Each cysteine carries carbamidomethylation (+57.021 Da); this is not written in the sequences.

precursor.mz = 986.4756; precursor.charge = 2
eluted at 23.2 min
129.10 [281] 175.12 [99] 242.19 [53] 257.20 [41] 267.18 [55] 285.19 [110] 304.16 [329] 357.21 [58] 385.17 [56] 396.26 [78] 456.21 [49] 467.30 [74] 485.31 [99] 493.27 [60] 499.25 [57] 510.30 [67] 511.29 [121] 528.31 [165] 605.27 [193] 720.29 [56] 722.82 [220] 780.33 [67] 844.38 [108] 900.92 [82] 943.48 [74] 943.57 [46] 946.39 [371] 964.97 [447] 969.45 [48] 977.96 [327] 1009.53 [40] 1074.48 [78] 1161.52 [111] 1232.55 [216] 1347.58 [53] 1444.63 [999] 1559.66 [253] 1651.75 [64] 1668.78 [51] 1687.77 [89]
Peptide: [+43.0058]-KIKDPDASKPEDWDER (high)
Elemental formula: C84H130N24O31
Calculated monoisotopic mass: 1970.9334 Da
Mass error: +1.7 ppm
Matched intensity: 80%
Taxon: Homo sapiens
Neutral mass: 1970.937 Da
Identified fragments: y1 = 175.12 | y2 = 304.16 | y4 = 605.27 | y5 = 720.29 | y7 = 946.39 | y8 = 1074.48 | y9 = 1161.52 | y10 = 1232.55 | y11 = 1347.58 | y12 = 1444.63 | y12 2+ = 722.82 | y13 = 1559.66 | y13 2+ = 780.33 | y14 = 1687.77 | y14 2+ = 844.38 | y15 2+ = 900.92 | b2 = 285.19 | b4 = 528.31 | b14 = 1668.78 | b2-H2O = 267.18 | b3-NH3 = 396.26 | b4-H2O = 510.30 | b4-NH3 = 511.29 | b9-NH3 = 1009.53 | b14-NH3 = 1651.75 | a2 = 257.20 | p-NH3 2+ = 977.96 | internal IK = 242.19 | internal IKD = 357.21 | internal KDPD = 456.21 | internal PDASK = 499.25

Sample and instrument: This sample is of Homo sapiens origin. Recorded for this sample: clinical group: histologically normal; time: adult; material: natural killer cells; extract: basic reversed-phase peptide fractionation; method: basic reversed-phase fractionation, LTQ Orbitrap Elite; fraction: 03. The protease used was trypsin. For these spectra the fragmentation method was HCD.